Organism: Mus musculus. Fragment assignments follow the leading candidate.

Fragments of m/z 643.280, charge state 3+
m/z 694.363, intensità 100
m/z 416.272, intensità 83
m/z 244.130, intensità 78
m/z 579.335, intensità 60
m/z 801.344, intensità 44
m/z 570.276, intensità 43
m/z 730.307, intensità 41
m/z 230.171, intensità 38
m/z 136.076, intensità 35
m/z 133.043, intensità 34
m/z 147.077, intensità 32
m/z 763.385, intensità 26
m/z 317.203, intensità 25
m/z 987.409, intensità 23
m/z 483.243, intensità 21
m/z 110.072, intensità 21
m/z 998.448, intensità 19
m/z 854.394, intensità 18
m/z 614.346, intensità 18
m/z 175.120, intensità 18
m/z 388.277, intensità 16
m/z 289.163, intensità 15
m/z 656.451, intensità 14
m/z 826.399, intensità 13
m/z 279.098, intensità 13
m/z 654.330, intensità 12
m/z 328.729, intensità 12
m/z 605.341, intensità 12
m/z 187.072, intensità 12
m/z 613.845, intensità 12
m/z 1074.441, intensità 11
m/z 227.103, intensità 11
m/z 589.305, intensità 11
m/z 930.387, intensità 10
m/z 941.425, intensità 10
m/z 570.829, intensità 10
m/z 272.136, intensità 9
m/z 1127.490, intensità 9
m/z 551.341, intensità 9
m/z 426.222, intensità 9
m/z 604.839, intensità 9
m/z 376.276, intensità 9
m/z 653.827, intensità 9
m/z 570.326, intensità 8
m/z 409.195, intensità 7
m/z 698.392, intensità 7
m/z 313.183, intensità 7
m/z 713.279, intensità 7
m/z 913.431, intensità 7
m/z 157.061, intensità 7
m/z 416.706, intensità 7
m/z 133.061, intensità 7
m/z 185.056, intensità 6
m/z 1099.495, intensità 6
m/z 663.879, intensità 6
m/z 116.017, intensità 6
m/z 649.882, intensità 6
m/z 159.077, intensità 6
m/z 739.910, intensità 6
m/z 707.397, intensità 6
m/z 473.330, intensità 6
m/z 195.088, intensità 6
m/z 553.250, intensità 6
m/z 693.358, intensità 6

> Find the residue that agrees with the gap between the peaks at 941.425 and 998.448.
Spacing 57.023 -> glycine (G), residue mass 57.021.

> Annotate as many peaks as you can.
175.120 y1 +R | 289.163 y2 +N | 426.222 y3 +H | 483.243 y4 +G | 570.276 y5 +S | 730.307 y6 +C(cam) | 801.344 y7 +A | 930.387 y8 +E | 987.409 y9 +G | 1074.441 y10 +S | 317.203 b1 +(tmt)-S | 416.272 b2 +V | 579.335 b3 +Y | 694.363 b4 +N(deam) | 854.394 b5 +C(cam) | 941.425 b6 +S | 998.448 b7 +G | 1127.490 b8 +E | 272.136 y2-NH3 | 409.195 y3-NH3 | 553.250 y5-NH3 | 713.279 y6-NH3 | 388.277 a2 | 551.341 a3 | 826.399 a5 | 913.431 a6 | 1099.495 a8 | 159.077 internal GE-CO | 187.072 internal GE | 195.088 internal GH | 279.098 internal YN(deam) | 110.072 imm(H) | 133.043 imm(C(cam)) | 136.076 imm(Y) | 230.171 tag ion

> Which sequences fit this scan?
(tmt)-SVYN(deam)C(cam)SGEAC(cam)SGHNR
Conf.: almost certain, 99%

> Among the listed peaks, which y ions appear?
y1, y2, y3, y4, y5, y6, y7, y8, y9 and y10.